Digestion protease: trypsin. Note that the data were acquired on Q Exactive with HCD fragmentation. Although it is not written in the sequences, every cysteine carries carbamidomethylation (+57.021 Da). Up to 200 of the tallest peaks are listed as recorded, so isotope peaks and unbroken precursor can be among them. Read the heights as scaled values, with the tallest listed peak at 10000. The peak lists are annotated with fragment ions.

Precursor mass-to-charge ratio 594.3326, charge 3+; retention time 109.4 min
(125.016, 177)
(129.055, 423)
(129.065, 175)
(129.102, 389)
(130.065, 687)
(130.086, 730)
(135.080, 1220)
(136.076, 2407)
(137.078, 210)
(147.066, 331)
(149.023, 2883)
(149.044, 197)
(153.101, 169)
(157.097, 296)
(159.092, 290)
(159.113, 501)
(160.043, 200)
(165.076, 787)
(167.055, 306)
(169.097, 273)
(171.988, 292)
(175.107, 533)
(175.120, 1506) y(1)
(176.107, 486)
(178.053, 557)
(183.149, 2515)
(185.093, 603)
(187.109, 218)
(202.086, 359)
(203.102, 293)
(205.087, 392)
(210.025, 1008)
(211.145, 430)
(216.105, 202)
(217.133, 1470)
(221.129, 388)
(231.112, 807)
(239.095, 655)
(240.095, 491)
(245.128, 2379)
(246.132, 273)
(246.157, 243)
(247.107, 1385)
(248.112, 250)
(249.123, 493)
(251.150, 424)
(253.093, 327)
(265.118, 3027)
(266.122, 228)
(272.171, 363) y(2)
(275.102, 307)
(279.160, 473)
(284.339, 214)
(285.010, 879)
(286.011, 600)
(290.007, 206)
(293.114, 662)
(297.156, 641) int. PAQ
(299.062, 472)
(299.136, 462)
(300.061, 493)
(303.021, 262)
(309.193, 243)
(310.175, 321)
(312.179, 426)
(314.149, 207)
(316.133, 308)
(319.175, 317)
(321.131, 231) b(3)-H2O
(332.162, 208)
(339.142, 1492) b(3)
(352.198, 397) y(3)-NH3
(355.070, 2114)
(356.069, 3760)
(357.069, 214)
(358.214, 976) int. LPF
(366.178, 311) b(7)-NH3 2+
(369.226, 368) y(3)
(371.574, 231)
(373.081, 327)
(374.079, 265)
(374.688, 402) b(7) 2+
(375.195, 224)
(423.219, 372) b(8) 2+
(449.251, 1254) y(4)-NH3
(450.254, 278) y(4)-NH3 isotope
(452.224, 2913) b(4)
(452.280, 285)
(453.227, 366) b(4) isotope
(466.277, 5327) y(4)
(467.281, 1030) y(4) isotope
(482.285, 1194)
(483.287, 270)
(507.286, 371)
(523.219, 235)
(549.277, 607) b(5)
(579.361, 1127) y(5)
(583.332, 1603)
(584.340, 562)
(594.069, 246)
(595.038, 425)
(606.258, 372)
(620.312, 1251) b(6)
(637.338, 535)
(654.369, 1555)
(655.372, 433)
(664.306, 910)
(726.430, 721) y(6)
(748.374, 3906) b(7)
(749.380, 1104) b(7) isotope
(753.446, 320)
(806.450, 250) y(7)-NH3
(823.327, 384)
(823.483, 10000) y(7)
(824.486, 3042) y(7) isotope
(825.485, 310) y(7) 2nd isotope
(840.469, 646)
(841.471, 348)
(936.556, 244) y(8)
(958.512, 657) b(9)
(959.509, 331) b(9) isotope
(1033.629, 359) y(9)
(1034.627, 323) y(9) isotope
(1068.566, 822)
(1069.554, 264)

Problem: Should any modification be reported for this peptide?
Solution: The answer is no.

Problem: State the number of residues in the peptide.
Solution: 16 amino acid residues.

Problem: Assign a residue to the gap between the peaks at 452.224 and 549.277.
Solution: The spacing of 97.053 matches proline (P), whose residue mass is 97.053.

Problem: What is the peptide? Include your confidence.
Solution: NSHLPAQPLPFLPPPR
Match confidence: near certain
Could also be: none